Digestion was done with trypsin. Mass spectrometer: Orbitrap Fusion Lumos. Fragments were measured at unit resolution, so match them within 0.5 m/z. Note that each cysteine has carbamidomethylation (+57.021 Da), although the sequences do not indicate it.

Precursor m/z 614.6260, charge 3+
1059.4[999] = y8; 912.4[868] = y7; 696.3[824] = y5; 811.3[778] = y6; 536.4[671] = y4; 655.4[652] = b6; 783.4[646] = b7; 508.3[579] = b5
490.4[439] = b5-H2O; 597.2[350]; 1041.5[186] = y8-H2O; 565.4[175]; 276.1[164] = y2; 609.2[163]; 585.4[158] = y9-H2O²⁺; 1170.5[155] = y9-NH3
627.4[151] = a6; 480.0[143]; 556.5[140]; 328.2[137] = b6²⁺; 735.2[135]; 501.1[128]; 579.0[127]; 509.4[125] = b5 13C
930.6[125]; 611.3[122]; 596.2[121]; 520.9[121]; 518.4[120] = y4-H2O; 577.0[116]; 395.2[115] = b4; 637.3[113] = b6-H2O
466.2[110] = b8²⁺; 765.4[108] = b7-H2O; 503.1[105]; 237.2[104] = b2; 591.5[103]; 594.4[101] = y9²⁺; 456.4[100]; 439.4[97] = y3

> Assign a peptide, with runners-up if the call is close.
HVASLFQFTDCPYTR
ID confidence: 99%

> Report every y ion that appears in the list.
y2, y3, y4, y5, y6, y7, y8 and y9.

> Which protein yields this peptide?
Ectonucleoside triphosphate diphosphohydrolase 2 isoform X1 (ENTPD2, A0A6J0TKF1), residues 321 to 335.

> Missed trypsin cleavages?
No.

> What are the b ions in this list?
b2, b4, b5, b6, b7 and b8.